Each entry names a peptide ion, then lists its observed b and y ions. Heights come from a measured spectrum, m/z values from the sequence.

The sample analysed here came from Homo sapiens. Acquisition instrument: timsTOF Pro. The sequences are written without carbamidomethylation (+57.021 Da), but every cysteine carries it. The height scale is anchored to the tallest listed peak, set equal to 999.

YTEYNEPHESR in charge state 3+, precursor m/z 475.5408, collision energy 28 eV
262.151 323 y2
264.630 701 y4 2+
265.118 244 b2
313.156 410 y5 2+
377.678 345 y6 2+
391.194 395 y3
394.161 313 b3
516.231 349 y8 2+
517.714 208 b8 2+
528.253 550 y4
580.752 625 y9 2+
625.305 999 y5
631.276 305 y10 2+
754.348 244 y6
800.310 190 b6
868.391 345 y7
1031.454 248 y8

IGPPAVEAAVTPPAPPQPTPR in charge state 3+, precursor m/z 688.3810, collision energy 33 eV
365.218 399 b4
396.722 477 y7 2+
529.293 999 y10 2+
695.383 354 y6
792.436 415 y7
806.441 62 b9
863.473 253 y8
1057.579 247 y10

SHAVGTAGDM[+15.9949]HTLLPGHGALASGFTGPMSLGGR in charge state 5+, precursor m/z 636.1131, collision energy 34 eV
225.098 374 b2
289.162 773 y3
296.135 599 b3
359.189 617 y7 2+
395.204 582 b4
398.683 799 b9 2+
402.246 860 y4
489.278 999 y5
591.254 721 b12 2+
620.318 573 y6
681.331 756 b8
717.371 860 y7
774.393 652 y8
796.358 791 b9
849.904 956 b17 2+
875.440 460 y9
943.394 582 b10

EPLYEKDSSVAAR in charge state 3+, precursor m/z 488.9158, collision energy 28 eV
246.156 239 y2
317.193 862 y3
416.262 443 y4
417.227 999 y8 2+
481.749 256 y9 2+
503.250 178 b4
503.294 547 y5
563.280 798 y10 2+
590.326 788 y6
610.296 107 b11 2+
619.822 405 y11 2+
668.349 21 y12 2+
705.353 710 y7
833.448 298 y8
962.490 83 y9
1125.553 159 y10

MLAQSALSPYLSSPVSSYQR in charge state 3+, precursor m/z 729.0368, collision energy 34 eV
245.132 859 b2
303.178 154 y2
418.717 803 y7 2+
444.228 426 b4
466.241 363 y3
531.260 245 b5
553.273 307 y4
562.291 356 y10 2+
602.297 398 b6
640.305 615 y5
715.381 496 b7
739.373 161 y6
802.413 245 b8
836.426 999 y7
923.458 154 y8
1010.490 761 y9
1062.529 461 b10

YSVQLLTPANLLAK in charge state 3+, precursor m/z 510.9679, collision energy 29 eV
251.103 505 b2
331.234 403 y3
363.729 463 y7 2+
478.230 981 b4
558.361 530 y5
591.314 415 b5
629.398 523 y6
726.451 999 y7
827.499 313 y8

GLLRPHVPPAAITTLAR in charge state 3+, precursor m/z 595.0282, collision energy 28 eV
387.243 770 b7 2+
457.277 742 y9 2+
505.803 567 y10 2+
537.351 412 b5
555.333 655 b11 2+
561.336 661 y5
674.410 580 b6
674.420 999 y6
745.457 344 y7
773.478 668 b7
816.494 324 y8
913.547 304 y9
1010.599 425 y10

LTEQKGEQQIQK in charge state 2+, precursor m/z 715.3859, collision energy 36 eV
275.171 110 y2
388.255 500 y3
600.335 230 b5
644.373 999 y5
657.357 629 b6
786.399 839 b7
830.437 90 y7
914.458 639 b8
958.532 699 y8
1086.590 90 y9
1155.600 869 b10
1215.633 649 y10

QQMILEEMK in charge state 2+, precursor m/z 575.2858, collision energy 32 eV
278.153 999 y2
388.165 848 b3
407.196 781 y3
536.238 545 y4
649.323 733 y5
743.376 266 b6
762.407 551 y6
893.447 279 y7
1021.506 321 y8